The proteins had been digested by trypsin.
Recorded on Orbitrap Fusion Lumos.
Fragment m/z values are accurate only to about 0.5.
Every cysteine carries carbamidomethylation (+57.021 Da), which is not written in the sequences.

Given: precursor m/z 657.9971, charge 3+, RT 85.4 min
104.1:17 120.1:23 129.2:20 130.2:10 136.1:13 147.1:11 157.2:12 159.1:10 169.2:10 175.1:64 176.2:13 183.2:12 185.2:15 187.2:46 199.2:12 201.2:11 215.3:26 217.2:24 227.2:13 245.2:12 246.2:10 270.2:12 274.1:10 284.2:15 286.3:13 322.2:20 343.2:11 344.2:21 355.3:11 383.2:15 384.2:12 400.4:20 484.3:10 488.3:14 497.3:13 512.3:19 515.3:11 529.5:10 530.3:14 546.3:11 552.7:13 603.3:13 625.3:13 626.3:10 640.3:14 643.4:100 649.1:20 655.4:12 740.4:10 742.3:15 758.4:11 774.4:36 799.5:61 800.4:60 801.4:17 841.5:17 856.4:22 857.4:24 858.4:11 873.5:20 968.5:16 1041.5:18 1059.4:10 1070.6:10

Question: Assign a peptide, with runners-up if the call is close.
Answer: TIELPEGVEMVMPGDNIK - 0.99

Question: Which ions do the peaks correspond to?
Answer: {"M immonium": 104.1, "y1-H2O+": 129.2, "y1+": 147.1, "a2+": 187.2, "y4++": 245.2, "y6++": 322.2, "b3+": 344.2, "y5+": 546.3, "y6+": 643.4, "a6+": 655.4, "b7+": 740.4, "b14++": 742.3, "y14++": 758.4, "y7+": 774.4, "y8+": 873.5, "b9+": 968.5}

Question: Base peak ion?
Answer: At m/z 643.4 the ion is y6+, which denotes the last 6 residues (PGDNIK), charge 1+.